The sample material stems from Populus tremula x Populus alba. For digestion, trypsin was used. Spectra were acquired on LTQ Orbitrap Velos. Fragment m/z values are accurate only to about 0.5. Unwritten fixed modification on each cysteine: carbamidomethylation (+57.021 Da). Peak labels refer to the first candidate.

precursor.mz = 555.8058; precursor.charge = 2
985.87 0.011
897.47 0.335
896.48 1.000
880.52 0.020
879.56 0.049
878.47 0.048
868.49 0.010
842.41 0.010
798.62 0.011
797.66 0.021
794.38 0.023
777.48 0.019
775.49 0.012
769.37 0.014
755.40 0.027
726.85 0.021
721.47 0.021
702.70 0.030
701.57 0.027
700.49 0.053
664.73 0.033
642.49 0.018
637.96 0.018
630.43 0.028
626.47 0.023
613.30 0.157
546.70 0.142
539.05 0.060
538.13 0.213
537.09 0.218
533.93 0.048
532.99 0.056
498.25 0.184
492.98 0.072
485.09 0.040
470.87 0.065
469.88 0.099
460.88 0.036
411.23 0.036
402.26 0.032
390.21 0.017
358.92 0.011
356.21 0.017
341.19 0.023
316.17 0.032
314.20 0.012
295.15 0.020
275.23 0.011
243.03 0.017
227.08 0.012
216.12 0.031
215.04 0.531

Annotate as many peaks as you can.
y3 +VPV 314.20 | y4 +P 411.23 | y5 +S 498.25 | y6 +Q 626.47 | y7 +E 755.40 | b3 +ELL 356.21 | b4 +E 485.09 | b5 +Q 613.30 | b8 +SPV 896.48 | b8-H2O 878.47 | b8-NH3 879.56 | y2 or a2 215.04 | precursor-H2O²⁺ 546.70 | b8-NH3 M+1 880.52 | b8 M+1 897.47

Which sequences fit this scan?
ELLEQSPVPV
How sure: almost certain